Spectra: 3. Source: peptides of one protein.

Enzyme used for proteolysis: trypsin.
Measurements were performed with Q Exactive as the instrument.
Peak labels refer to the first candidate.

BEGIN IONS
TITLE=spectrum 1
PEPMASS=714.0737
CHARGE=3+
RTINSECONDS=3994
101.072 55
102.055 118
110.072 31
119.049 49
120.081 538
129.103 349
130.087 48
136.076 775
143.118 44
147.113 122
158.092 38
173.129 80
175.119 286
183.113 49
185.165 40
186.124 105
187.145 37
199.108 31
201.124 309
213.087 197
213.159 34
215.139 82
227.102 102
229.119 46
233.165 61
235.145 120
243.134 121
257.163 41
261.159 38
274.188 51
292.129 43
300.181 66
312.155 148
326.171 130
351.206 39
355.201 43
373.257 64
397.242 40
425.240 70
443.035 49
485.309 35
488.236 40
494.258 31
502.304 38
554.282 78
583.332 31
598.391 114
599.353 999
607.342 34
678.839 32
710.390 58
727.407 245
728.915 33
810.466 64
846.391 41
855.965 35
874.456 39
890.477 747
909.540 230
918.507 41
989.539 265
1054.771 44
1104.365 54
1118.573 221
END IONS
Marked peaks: 175.119 [y1], 274.188 [y2], 373.257 [y3], 502.304 [y4], 599.353 [y5], 300.181 [y5 2+], 727.407 [y6], 890.477 [y7], 989.539 [y8], 1118.573 [y9], 186.124 [b2], 485.309 [b5], 598.391 [b6], 810.466 [b8], 909.540 [b9], 158.092 [y1-NH3], 257.163 [y2-NH3], 710.390 [y6-NH3], 355.201 [y6-H2O 2+], 607.342 [y10-H2O 2+], 173.129 [int(IS-CO)], 183.113 [int(IS-H2O)], 185.165 [int(VI-CO)], 199.108 [int(PE-CO)], 201.124 [int(IS)], 213.087 [int(PD)], 213.159 [int(VI)], 215.139 [int(LE-CO)], 227.102 [int(PE)], 229.119 [int(EV)], 243.134 [int(LE)], 292.129 [int(YQ)], 312.155 [int(PDV)], 326.171 [int(LPD)], 425.240 [int(LPDV)], 554.282 [int(PDVLE)], 101.072 [immonium Q], 102.055 [immonium E], 136.076 [immonium Y]
Top hit: GKVISLPDVLEVYQPEVVR
Reliability: secure

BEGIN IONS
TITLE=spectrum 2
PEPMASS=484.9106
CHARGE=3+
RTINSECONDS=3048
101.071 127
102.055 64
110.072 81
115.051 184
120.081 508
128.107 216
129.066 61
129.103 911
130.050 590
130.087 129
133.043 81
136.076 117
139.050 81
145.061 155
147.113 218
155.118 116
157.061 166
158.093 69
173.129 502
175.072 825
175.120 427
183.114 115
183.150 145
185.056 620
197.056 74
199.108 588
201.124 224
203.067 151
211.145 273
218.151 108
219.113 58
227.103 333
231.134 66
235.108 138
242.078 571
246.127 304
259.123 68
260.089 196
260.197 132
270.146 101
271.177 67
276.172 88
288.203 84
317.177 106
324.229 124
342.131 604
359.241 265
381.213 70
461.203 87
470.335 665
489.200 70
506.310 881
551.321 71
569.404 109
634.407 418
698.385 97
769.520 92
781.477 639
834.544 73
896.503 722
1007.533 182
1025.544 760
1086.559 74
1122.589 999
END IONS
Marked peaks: 175.120 [y1], 288.203 [y2], 359.241 [y3], 506.310 [y4], 634.407 [y5], 781.477 [y6], 896.503 [y7], 1025.544 [y8], 1122.589 [y9], 203.067 [b2], 260.089 [b3], 158.093 [y1-NH3], 271.177 [y2-NH3], 1007.533 [y8-H2O], 185.056 [b2-H2O], 242.078 [b3-H2O], 175.072 [a2], 101.071 [int(GA-CO)], 129.066 [int(GA)], 145.061 [int(SG)], 199.108 [int(PE-CO)], 219.113 [int(FA)], 227.103 [int(PE)], 276.172 [int(FK)], 342.131 [int(PED)], 489.200 [int(PEDF)], 102.055 [immonium E], 120.081 [immonium F]
Top hit: DSGAPEDFKFALR
Reliability: secure

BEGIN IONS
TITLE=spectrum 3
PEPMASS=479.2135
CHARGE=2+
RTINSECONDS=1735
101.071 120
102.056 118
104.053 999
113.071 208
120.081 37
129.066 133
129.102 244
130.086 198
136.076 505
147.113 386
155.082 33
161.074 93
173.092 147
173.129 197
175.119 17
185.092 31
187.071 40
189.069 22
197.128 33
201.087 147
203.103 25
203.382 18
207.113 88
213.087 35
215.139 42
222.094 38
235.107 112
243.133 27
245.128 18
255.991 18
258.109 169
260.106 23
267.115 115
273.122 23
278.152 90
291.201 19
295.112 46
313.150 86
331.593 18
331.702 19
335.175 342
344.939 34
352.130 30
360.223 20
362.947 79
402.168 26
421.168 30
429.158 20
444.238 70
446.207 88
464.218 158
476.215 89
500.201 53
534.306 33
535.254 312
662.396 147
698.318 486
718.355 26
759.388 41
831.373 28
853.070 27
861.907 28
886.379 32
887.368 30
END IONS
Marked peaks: 147.113 [y1], 278.152 [y2], 335.175 [y3], 464.218 [y4], 535.254 [y5], 698.318 [y6], 886.379 [y8], 129.066 [b2], 260.106 [b3], 129.102 [y1-H2O], 130.086 [y1-NH3], 446.207 [y4-H2O], 101.071 [a2], 161.074 [int(GM-CO)], 173.092 [int(AE-CO)], 187.071 [int(EG)], 189.069 [int(GM)], 201.087 [int(AE)], 207.113 [int(YA-CO)], 235.107 [int(YA)], 258.109 [int(AEG)], 267.115 [int(MY-CO)], 295.112 [int(MY)], 352.130 [int(GMY)], 421.168 [int(YAEG)], 102.056 [immonium E], 104.053 [immonium M], 136.076 [immonium Y]
Top hit: AGMYAEGMK
Reliability: secure

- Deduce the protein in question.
  Lysine--tRNA ligase (lysS, A0AAE6IV12, Treponema phagedenis).

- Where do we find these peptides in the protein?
  AGMYAEGMK (141-149), GKVISLPDVLEVYQPEVVR (293-311), DSGAPEDFKFALR (427-439).

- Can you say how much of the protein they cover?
  Coverage by residue: 41 of 528 (8%).